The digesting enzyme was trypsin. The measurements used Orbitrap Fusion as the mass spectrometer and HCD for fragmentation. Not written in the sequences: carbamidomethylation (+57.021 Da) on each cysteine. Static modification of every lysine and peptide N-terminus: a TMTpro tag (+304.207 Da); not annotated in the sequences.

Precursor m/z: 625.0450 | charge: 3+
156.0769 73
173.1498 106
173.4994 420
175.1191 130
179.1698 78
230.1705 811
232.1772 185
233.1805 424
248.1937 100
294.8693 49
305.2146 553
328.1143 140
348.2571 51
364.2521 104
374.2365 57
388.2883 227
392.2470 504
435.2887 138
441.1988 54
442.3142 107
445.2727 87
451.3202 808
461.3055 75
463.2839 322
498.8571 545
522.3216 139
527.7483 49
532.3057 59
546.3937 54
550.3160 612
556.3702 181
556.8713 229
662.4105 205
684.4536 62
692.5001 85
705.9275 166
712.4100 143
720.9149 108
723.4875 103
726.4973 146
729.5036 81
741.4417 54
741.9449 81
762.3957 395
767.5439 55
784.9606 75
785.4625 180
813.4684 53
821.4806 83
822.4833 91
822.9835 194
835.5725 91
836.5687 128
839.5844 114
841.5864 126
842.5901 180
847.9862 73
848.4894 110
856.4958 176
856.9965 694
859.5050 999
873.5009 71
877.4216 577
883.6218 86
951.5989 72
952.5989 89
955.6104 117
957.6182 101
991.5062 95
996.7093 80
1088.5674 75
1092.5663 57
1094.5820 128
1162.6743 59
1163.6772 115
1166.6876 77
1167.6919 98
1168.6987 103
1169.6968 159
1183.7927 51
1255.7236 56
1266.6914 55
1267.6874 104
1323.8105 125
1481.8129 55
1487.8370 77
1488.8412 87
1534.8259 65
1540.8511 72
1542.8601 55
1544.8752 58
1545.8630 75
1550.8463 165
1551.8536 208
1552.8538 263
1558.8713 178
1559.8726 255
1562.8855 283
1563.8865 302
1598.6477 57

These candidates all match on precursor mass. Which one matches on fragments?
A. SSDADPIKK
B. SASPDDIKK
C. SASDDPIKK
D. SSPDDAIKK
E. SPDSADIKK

(B)

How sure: near certain, 99%
Ion assignments:
* 305.2146 = cleaved tag
* 328.1143 = int(PDD)
* 364.2521 = a1
* 392.2470 = b1
* 435.2887 = a2
* 441.1988 = int(PDDI)
* 442.3142 = y2^2
* 445.2727 = b2-18
* 451.3202 = y1
* 463.2839 = b2
* 498.8571 = y3^2
* 522.3216 = a3
* 532.3057 = b3-18
* 550.3160 = b3
* 556.3702 = y4^2
* 556.8713 = y4^2 M+1
* 662.4105 = y6^2
* 705.9275 = y7^2
* 741.4417 = y8^2
* 741.9449 = y8^2 M+1
* 762.3957 = b5
* 873.5009 = int(PDDIK)
* 877.4216 = b6
* 883.6218 = y2
* 996.7093 = y3
* 1323.8105 = y6